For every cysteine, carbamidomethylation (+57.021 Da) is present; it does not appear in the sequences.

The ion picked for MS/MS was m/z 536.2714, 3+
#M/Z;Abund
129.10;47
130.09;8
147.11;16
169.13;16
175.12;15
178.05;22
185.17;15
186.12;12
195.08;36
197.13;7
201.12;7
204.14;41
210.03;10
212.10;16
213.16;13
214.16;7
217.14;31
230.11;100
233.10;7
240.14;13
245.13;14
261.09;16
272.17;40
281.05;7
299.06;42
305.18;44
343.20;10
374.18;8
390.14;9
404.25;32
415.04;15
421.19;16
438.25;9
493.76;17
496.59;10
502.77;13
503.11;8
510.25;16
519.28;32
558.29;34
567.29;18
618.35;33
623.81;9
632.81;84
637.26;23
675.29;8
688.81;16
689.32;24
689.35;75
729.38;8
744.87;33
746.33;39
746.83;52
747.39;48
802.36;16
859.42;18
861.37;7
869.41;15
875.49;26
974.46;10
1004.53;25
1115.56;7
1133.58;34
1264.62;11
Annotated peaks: [(147.11, "y_1"), (204.14, "y_2"), (305.18, "y_3"), (404.25, "y_4"), (519.28, "y_5"), (618.35, "y_6"), (747.39, "y_7"), (875.49, "y_8"), (438.25, "y_8++"), (1004.53, "y_9"), (502.77, "y_9++"), (1133.58, "y_10"), (567.29, "y_10++"), (1264.62, "y_11"), (632.81, "y_11++"), (689.35, "y_12++"), (230.11, "b_2"), (343.20, "b_3"), (129.10, "y_1-H2O"), (130.09, "y_1-NH3"), (186.12, "y_2-H2O"), (729.38, "y_7-H2O"), (493.76, "y_9-H2O++"), (1115.56, "y_10-H2O"), (558.29, "y_10-H2O++"), (623.81, "y_11-H2O++"), (744.87, "y_13-NH3++"), (212.10, "b_2-H2O"), (201.12, "int. VT"), (217.14, "int. IM-CO"), (233.10, "int. ME-CO"), (245.13, "int. IM"), (261.09, "int. ME"), (374.18, "int. IME"), (390.14, "int. MEE")]
Hits:
  TQIMEEKEVDVTGK (confidence 99%)
Modified residues: none
Elemental formula: C67H115N17O26S
Calculated monoisotopic mass: 1605.7920 Da
Mass error: +0.2 ppm
Cleavages seen: 12 of 13
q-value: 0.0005
From protein: Large ribosomal subunit protein bL12 (rplL, Q1Q129)
Organism: Kuenenia stuttgartiensis
Residues whose order the peaks leave open: T1-Q2

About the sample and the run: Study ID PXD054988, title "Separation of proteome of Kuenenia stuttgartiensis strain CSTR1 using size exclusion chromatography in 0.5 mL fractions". The origin of the sample is Candidatus Kuenenia stuttgartensis. Cell extract of the anammox bacterium Kuenenia stuttgartiensis strain CSTR1 was separated by size exclusion chromatography into 0.5 mL fractions. Each fraction and the crude extract were analysed by shotgun proteomics to map protein elution profiles. Enzyme used for proteolysis: trypsin. These are HCD spectra acquired on Orbitrap Fusion.